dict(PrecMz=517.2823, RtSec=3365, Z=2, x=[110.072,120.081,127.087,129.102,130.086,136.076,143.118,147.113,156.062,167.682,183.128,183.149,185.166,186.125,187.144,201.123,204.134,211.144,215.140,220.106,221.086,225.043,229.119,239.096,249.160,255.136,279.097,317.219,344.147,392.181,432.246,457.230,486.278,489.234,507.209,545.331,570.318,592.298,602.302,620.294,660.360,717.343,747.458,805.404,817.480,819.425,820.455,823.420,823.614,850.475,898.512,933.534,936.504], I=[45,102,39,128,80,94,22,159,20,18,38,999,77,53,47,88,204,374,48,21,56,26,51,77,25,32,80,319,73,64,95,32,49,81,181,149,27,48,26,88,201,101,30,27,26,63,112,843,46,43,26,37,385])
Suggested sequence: PLYDLDLGK 99%
Modifications: none; Precursor error: +0.9 ppm; Matched intensity: 79%; Backbone bonds with an ion: 8 of 8; From protein: Desmoplakin (DSP, P15924); Protein's organism: Homo sapiens
Fragment assignments: {"129.102": "y1-H2O", "130.086": "y1-NH3", "136.076": "immonium Y", "147.113": "y1", "183.149": "a2", "186.125": "y2-H2O", "201.123": "internal DL-CO", "204.134": "y2", "211.144": "b2", "229.119": "internal DL", "279.097": "internal YD", "317.219": "y3", "344.147": "internal DLD", "392.181": "internal LYD", "432.246": "y4", "457.230": "internal DLDL", "489.234": "b4", "507.209": "internal YDLD", "545.331": "y5", "660.360": "y6", "717.343": "b6", "805.404": "y7-H2O", "823.420": "y7", "936.504": "y8"}

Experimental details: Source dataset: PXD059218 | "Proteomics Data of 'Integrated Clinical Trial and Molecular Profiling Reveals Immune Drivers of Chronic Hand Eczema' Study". The analysed material came from Homo sapiens. Recorded for this sample: material: skin. Cleaved with trypsin. Spectra from Orbitrap Exploris 480, fragmentation method HCD.